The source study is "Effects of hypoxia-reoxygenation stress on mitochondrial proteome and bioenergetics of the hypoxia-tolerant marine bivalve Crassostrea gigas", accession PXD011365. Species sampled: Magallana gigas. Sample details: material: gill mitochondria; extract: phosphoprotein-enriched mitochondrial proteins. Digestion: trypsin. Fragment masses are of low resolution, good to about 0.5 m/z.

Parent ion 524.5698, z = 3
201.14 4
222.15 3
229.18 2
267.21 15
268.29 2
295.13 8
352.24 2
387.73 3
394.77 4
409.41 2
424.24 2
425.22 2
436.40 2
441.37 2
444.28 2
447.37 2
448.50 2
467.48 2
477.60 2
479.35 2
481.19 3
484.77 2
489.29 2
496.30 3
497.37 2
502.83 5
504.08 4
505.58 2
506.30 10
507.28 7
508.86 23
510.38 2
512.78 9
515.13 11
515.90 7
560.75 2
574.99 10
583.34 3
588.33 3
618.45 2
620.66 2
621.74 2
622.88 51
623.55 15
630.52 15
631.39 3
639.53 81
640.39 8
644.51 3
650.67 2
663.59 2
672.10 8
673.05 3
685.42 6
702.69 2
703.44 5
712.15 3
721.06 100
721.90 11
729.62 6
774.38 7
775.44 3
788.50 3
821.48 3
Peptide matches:
#1 MYENFIADFEHR | firm, 99%
Modifications: none
Calculated monoisotopic mass: 1570.6875 Da
Backbone bonds with an ion: 8 of 11
Residues whose order the peaks leave open: N4-F5, E10-R12
Ions assigned: y11²⁺ at 721.06, y10²⁺ at 639.53, y8-H2O²⁺ at 508.86, a2 at 267.21, y10-H2O²⁺ or b10²⁺ at 630.52, y9²⁺ at 574.99, y6 at 774.38, y5 at 703.44, y4 at 588.33, y6²⁺ at 387.73, y6 iso1 at 775.44, y3 at 441.37, y7²⁺ at 444.28